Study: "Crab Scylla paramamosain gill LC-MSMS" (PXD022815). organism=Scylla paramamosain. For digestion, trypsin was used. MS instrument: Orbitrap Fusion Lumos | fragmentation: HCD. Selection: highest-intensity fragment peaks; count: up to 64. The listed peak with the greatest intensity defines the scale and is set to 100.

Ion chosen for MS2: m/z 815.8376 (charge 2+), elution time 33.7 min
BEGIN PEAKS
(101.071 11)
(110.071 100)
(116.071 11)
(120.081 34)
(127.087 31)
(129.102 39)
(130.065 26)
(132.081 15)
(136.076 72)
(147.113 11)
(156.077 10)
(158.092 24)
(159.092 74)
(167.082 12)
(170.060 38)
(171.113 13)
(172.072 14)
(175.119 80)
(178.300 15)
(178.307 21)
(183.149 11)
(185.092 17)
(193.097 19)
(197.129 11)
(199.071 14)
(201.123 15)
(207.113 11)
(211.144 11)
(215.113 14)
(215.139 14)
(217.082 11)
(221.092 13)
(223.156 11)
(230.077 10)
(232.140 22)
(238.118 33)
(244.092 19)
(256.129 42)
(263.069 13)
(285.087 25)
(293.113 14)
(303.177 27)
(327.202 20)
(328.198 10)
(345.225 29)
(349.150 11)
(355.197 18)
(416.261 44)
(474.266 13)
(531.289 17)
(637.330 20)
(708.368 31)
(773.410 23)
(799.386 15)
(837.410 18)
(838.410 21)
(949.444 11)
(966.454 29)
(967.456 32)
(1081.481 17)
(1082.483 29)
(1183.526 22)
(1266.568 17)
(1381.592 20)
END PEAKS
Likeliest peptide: WDM(ox)TDEEAYELGR [0.99]
PTMs: oxidation on M3
Theoretical neutral mass: 1629.6617 Da
Mass error: -0.6 ppm
Matched intensity: 33%
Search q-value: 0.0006
Species: Scylla paramamosain
Measured neutral mass: 1629.661 Da
Fragment assignments: 136.076 -> immonium Y, 158.092 -> y_1-NH3, 159.092 -> immonium W, 175.119 -> y_1, 215.113 -> y_2-NH3, 232.140 -> y_2, 328.198 -> y_3-NH3, 345.225 -> y_3, 474.266 -> y_4, 637.330 -> y_5, 708.368 -> y_6, 837.410 -> y_7, 966.454 -> y_8, 967.456 -> y_8 13C, 1081.481 -> y_9